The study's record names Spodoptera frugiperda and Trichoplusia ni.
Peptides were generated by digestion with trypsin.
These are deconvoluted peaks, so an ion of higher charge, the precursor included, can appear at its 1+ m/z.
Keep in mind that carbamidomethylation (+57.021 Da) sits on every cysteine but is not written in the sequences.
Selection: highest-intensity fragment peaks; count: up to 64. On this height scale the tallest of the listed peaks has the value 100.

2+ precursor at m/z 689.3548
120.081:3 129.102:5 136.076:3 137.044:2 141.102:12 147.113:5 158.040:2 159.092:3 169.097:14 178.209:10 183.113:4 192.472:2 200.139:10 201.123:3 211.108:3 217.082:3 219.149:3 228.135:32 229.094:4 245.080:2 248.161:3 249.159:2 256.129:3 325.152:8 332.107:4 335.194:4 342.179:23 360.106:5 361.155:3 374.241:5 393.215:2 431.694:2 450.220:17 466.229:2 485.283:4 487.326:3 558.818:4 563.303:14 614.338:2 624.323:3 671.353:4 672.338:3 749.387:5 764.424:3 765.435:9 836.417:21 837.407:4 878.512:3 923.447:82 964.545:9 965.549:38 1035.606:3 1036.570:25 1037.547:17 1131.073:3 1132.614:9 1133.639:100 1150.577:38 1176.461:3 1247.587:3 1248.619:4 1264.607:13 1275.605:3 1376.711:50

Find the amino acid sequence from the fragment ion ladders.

The precursor at m/z 689.3548 with charge 2+ has a neutral mass of 1376.695 Da.

We read the y series from the C-terminus, starting from water plus a proton (19.018):
y1 147.113: +128.095 = K
y2 248.161: +101.048 = T
y3 335.194: +87.033 = S
y4 450.220: +115.026 = D
y5 563.303: +113.083 = L/I
y6 749.387: +186.084 = W
y7 836.417: +87.030 = S
y8 923.447: +87.030 = S
y10 1150.577: +227.130 = possibly A + R, or L/I + N, or Q + V (order not shown)
y11 1264.607: +114.030 = N
Last y -> MH+ (whole peptide): 113.10 = L/I

Start at 1.007 (a proton) and follow the b series from the N-terminus:
b2 228.135: +227.128 = possibly A + R, or L/I + N, or Q + V (order not shown)
b3 342.179: +114.044 = N

Across the two ladders, b 342.179 to the complement of y 923.447: 113.08 = L/I

This spectrum was matched to INNLSSWIDSTK, which has a computed mass of 1376.694 Da. The steps do not tell L from I, so the letters chosen there are not shown by the ladders.

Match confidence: 99%
What each peak is:
- 147.113: y1
- 248.161: y2
- 335.194: y3
- 450.220: y4
- 563.303: y5
- 749.387: y6
- 836.417: y7
- 923.447: y8
- 1150.577: y10
- 1264.607: y11
- 228.135: b2
- 342.179: b3
- 129.102: y1-18
- 1247.587: y11-17
- 211.108: b2-17
- 325.152: b3-17
- 200.139: a2
- 183.113: internal LS-18
- 201.123: internal LS
- 229.094: internal NN
- 159.092: imm. W